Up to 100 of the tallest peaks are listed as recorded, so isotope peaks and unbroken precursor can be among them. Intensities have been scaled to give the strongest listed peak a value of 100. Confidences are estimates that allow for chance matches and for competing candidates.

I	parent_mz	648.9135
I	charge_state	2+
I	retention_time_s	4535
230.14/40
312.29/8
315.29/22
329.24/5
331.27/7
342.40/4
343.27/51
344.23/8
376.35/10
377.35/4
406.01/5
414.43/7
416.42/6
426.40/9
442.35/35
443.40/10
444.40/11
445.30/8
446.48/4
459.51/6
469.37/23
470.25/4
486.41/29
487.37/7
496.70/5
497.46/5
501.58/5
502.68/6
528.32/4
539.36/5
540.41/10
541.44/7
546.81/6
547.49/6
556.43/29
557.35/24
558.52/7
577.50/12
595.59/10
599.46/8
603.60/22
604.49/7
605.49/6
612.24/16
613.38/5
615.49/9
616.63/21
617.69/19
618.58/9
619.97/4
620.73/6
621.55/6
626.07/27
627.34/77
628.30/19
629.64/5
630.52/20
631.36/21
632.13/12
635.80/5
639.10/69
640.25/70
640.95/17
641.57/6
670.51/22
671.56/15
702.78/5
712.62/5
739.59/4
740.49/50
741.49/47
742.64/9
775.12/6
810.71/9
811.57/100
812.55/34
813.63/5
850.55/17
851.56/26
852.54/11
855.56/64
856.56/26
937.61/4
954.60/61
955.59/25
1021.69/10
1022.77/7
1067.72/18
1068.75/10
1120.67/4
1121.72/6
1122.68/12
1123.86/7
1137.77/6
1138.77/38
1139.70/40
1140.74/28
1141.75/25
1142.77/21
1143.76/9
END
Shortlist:
  (+229.16)-LVNAIAPLTR (99%)
Modifications: a TMT 6/10/11-plex tag on the N-terminus; Molecular formula: C56[13C]4H106N15[15N]O15; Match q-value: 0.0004; Precursor neutral mass: 1295.812 Da
Annotated peaks: 811.57 is b6+; 627.34 is b4+; 640.25 is parent-H2O++; 855.56 is y8+; 954.60 is y9+; 343.27 is b1+; 740.49 is b5+; 741.49 is y7+; 442.35 is b2+; 812.55 is b6+ isotope; 556.43 is b3+; 486.41 is y4+; 856.56 is y8+ isotope; 955.59 is y9+ isotope; 557.35 is y5+; 670.51 is y6+; 315.29 is a1+; 628.30 is b4+ isotope; 1122.68 is b9+; 443.40 is b2+ isotope; 1021.69 is b8+; 742.64 is y7+ isotope; 599.46 is a4+; 1022.77 is b8+ isotope; 487.37 is y4+ isotope; 414.43 is a2+; 558.52 is y5+ isotope; 1123.86 is b9+ isotope; 937.61 is y9-NH3+; 528.32 is a3+

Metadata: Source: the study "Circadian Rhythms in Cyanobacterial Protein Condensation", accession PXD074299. The analysed material came from Synechococcus elongatus PCC 7942 = FACHB-805. Conditions of this sample: strain: PCC 7942; time: dusk; extract: soluble supernatant fraction. The peptides result from digestion with trypsin. Peptides were fragmented with CID and the spectra were recorded on Orbitrap Fusion Lumos. Fragment masses are of low resolution, good to about 0.5 m/z.